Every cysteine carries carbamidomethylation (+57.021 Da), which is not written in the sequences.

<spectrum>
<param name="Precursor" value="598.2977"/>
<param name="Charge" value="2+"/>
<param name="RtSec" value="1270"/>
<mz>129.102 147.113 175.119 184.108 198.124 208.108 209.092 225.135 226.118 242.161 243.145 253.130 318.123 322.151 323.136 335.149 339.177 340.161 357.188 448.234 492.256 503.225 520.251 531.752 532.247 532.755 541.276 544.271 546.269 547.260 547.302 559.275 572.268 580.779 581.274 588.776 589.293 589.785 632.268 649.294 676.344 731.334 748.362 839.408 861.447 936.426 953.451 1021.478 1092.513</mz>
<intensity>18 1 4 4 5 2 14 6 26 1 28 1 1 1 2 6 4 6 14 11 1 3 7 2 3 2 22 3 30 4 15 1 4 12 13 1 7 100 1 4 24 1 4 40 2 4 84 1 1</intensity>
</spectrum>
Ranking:
1. NKNYEVLCR (prob. 0.99)
Modified residues: only the fixed ones | Chemical formula: C50H82N16O16S | Monoisotopic mass: 1194.5815 Da | Cleavages seen: 8 of 8 | Order taken from the database: none
Peak identities: 175.119 is y1, 225.135 is b2-H2O, 226.118 is b2-NH3, 243.145 is b2, 318.123 is y2-NH3, 335.149 is y2, 339.177 is b3-H2O, 340.161 is b3-NH3, 357.188 is b3, 448.234 is y3, 492.256 is a4, 503.225 is b4-NH3, 520.251 is b4, 541.276 is y8++, 547.302 is y4, 589.293 is p-H2O++, 589.785 is p-NH3++, 632.268 is b5-NH3, 649.294 is b5, 676.344 is y5, 731.334 is b6-NH3, 748.362 is b6, 839.408 is y6, 861.447 is b7, 936.426 is y7-NH3, 953.451 is y7, 1021.478 is b8

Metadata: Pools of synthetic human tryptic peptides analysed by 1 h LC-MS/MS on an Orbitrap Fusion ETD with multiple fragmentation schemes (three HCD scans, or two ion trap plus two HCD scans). The sample: run type: standard. The method of fragmentation was HCD. Material: synthetic peptides.